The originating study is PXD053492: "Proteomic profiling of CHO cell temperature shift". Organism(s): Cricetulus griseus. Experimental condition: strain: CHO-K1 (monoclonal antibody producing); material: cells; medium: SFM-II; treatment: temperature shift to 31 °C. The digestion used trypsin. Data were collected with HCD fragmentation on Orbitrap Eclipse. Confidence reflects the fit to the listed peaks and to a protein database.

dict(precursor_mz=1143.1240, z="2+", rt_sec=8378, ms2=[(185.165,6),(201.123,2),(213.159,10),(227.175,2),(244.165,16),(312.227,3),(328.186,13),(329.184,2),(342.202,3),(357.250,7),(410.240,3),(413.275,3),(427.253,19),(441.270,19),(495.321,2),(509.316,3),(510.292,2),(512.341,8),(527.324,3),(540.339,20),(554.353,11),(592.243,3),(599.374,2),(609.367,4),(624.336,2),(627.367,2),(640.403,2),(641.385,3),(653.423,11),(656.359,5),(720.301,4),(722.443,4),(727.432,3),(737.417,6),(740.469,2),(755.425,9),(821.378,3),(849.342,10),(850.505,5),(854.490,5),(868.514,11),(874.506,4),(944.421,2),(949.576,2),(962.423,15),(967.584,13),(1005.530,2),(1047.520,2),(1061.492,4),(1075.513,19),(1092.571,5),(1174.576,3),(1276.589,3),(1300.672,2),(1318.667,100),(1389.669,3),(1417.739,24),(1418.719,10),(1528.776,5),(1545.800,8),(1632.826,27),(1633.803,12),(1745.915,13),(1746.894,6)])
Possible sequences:
  VLVDILSQVPESMFQEILPK (0.99)
Calculated monoisotopic mass: 2284.2389 Da; Mass error: -2.4 ppm; Bond coverage: 15 of 19; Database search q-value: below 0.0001; Source protein: Myb-binding protein 1A isoform X3 (Mybbp1a, A0A9J7GDD4); Measured neutral mass: 2284.233 Da; Order not shown by the fragments: V1-L2, P10-E11, E16-I17, P19-K20
Labelled peaks: 185.165 is a2, 201.123 is LS internal, 213.159 is b2, 227.175 is IL internal, 244.165 is y2, 312.227 is b3, 328.186 is LVD internal, 329.184 is LSQ internal, 342.202 is DIL internal, 357.250 is y3, 427.253 is b4, 441.270 is LVDI internal, 512.341 is a5, 540.339 is b5, 592.243 is PESMF internal, 599.374 is y5, 653.423 is b6, 720.301 is PESMFQ internal, 722.443 is b7-H2O, 727.432 is y6, 850.505 is b8-H2O, 868.514 is b8, 874.506 is y7, 949.576 is b9-H2O, 967.584 is b9, 1005.530 is y8, 1092.571 is y9, 1300.672 is y11-H2O, 1318.667 is y11, 1417.739 is y12, 1528.776 is y13-NH3, 1545.800 is y13, 1632.826 is y14, 1745.915 is y15